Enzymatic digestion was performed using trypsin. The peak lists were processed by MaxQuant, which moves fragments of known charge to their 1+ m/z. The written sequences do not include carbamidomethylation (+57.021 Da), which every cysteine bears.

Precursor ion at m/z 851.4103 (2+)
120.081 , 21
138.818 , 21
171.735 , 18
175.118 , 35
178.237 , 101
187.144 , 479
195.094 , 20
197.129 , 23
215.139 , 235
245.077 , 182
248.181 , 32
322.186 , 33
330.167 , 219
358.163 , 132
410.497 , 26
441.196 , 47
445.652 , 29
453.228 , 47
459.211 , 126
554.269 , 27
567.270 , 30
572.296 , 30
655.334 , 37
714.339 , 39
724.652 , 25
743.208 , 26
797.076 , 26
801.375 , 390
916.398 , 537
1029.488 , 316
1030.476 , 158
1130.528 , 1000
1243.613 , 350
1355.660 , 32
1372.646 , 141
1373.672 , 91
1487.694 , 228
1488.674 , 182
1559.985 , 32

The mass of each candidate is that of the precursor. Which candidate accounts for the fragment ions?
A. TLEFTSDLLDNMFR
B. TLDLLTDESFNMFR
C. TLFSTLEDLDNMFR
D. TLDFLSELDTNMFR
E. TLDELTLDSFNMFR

The answer is E, TLDELTLDSFNMFR.

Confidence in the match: firm
Ion assignments:
| m/z | ion |
|---|---|
| 120.081 | imm(F) |
| 175.118 | y1 |
| 187.144 | a2 |
| 197.129 | b2-18 |
| 215.139 | b2 |
| 245.077 | int(DE) |
| 322.186 | y2 |
| 330.167 | b3 |
| 358.163 | int(LDE) |
| 441.196 | b4-18 |
| 453.228 | y3 |
| 459.211 | b4 |
| 567.270 | y4 |
| 572.296 | b5 |
| 655.334 | b6-18 |
| 714.339 | y5 |
| 801.375 | y6 |
| 916.398 | y7 |
| 1029.488 | y8 |
| 1130.528 | y9 |
| 1243.613 | y10 |
| 1372.646 | y11 |
| 1487.694 | y12 |